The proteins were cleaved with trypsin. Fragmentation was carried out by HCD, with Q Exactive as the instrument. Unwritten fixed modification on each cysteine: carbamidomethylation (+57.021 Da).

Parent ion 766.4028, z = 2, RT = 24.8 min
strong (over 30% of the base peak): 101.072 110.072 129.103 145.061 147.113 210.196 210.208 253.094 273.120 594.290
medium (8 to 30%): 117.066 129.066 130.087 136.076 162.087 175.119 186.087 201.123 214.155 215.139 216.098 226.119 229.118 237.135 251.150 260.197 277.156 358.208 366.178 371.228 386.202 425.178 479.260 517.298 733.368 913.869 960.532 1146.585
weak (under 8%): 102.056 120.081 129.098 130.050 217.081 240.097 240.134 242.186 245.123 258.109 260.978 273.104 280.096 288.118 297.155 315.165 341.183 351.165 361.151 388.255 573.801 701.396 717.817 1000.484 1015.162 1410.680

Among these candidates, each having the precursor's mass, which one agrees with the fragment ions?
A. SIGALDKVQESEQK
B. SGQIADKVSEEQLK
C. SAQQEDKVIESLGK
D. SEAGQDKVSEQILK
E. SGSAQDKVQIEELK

Choice B, SGQIADKVSEEQLK. Matches among the b and y ions: 2 for A, 11 for B, 1 for C, 4 for D and 3 for E.

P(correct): 0.99
Interpreted peaks:
101.07 → Q immonium
102.06 → E immonium
117.07 → a2
129.10 → y1-H2O
130.09 → y1-NH3
145.06 → b2
147.11 → y1
242.19 → y2-H2O
245.12 → a3
260.20 → y2
273.12 → b3
315.17 → ADK internal
358.21 → a4
371.23 → y3-NH3
386.20 → b4
388.26 → y3
517.30 → y4
573.80 → y10²⁺
733.37 → y6
960.53 → y8
1146.59 → y10